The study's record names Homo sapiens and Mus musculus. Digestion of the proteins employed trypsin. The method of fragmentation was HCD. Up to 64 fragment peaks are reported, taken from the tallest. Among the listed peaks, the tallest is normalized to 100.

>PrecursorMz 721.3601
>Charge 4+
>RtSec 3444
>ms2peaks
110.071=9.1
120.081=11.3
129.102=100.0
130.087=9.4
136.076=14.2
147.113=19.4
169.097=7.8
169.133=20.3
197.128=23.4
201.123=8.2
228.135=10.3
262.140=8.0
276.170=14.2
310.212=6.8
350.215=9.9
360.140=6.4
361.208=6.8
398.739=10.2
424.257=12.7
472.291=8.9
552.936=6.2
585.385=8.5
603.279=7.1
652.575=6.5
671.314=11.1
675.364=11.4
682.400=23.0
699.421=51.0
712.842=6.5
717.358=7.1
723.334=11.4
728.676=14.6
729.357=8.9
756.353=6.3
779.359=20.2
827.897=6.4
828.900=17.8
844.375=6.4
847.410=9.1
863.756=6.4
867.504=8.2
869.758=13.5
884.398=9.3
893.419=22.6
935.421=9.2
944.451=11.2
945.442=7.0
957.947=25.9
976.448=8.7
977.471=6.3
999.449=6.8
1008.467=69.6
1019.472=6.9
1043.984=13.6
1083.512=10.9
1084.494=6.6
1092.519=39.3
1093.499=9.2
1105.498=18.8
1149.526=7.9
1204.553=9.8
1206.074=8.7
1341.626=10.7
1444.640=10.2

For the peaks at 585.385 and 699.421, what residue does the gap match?
Delta = 114.036; match: asparagine (N) (residue mass 114.043).

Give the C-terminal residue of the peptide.
Lysine (K).

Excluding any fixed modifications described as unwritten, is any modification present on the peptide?
No reportable modification.

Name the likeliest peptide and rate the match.
KFPVLNPATEEVICHVEEGDKADVDK
Est. probability: 99%
Other contenders: none

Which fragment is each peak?
Imm-H = 110.071, Imm-F = 120.081, y1-H2O = 129.102, y1-NH3 = 130.087, y1 = 147.113, PA internal = 169.097, PV-CO internal = 169.133, PV internal = 197.128, b4-NH3^2+ = 228.135, y2 = 262.140, b2 = 276.170, PVL internal = 310.212, b6^2+ = 350.215, TEE internal = 360.140, y3 = 361.208, b7^2+ = 398.739, PVLN internal = 424.257, b4 = 472.291, y15^3+ = 552.936, b5 = 585.385, y12^2+ = 671.314, y6 = 675.364, b6-NH3 = 682.400, b6 = 699.421, y20^3+ = 728.676, y14^2+ = 779.359, y15^2+ = 828.900, y8 = 847.410, b8 = 867.504, y24^3+ = 869.758, y16-H2O^2+ = 884.398, y16^2+ = 893.419, y17^2+ = 957.947, y9 = 976.448, y18-H2O^2+ = 999.449, y18^2+ = 1008.467, y19^2+ = 1043.984, y20-H2O^2+ = 1083.512, y20^2+ = 1092.519, y10 = 1105.498, y21^2+ = 1149.526, y11 = 1204.553, y22^2+ = 1206.074, y12 = 1341.626, y13 = 1444.640

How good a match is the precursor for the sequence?
The m/z calculates to 721.3615, so the error is -1.9 ppm.

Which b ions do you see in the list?
b2, b4, b5, b6, b7 and b8.

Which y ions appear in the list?
y1, y2, y3, y6, y8, y9, y10, y11, y12, y13, y14, y15, y16, y17, y18, y19, y20, y21, y22 and y24.

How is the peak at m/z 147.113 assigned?
It is y1 at m/z 147.113: the last residue (K), charge 1+.